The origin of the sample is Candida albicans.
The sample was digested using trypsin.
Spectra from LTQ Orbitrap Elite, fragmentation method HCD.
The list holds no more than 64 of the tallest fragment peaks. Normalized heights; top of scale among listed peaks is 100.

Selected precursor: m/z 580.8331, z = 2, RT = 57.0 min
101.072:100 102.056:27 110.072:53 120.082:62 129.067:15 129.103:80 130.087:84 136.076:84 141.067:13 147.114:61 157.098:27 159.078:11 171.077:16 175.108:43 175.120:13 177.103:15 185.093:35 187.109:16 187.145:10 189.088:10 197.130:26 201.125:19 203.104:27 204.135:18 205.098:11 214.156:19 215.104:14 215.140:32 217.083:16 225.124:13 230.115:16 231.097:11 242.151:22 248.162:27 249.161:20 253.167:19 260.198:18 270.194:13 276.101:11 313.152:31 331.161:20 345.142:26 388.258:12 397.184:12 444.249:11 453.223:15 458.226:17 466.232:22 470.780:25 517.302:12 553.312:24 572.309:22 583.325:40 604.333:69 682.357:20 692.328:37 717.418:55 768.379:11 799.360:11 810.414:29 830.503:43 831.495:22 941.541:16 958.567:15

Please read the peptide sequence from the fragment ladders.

At charge 2+, a precursor m/z of 580.8331 gives a neutral mass of 1159.652 Da.

y ladder, starting at 19.018 for water plus a proton, read from the C-terminus:
y1 147.114: +128.096 = K
y2 260.198: +113.084 = L/I
y3 388.258: +128.060 = Q
y4 517.302: +129.044 = E
y5 604.333: +87.031 = S
y6 717.418: +113.085 = L/I
y7 830.503: +113.085 = L/I
y8 958.567: +128.064 = Q
From: last y ion; to: whole peptide (MH+); difference: 202.09 = possibly A + M, or T + T

In the b series, reading runs from the N-terminus and begins at a proton (1.007):
b2 203.104: +202.097 = possibly A + M, or T + T
b3 331.161: +128.057 = Q
b4 444.249: +113.088 = L/I

So far the sequence reads <gap 202.097>QLLSEQLK, with masses in place of the unread parts. Each L may be isoleucine.

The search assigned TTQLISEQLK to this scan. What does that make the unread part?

202.097 = TT (calculated 202.095)
Its calculated mass is 1159.645 Da, and the precursor gives 1159.652.

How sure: near certain
Ion assignments: 101.072 (immonium Q), 102.056 (immonium E), 129.103 (y1-H2O), 130.087 (y1-NH3), 147.114 (y1), 175.108 (a2), 185.093 (b2-H2O), 203.104 (b2), 260.198 (y2), 313.152 (b3-H2O), 331.161 (b3), 345.142 (internal SEQ), 388.258 (y3), 444.249 (b4), 458.226 (internal ISEQ), 470.780 (y8-H2O^2), 517.302 (y4), 604.333 (y5), 717.418 (y6), 830.503 (y7), 941.541 (y8-NH3), 958.567 (y8)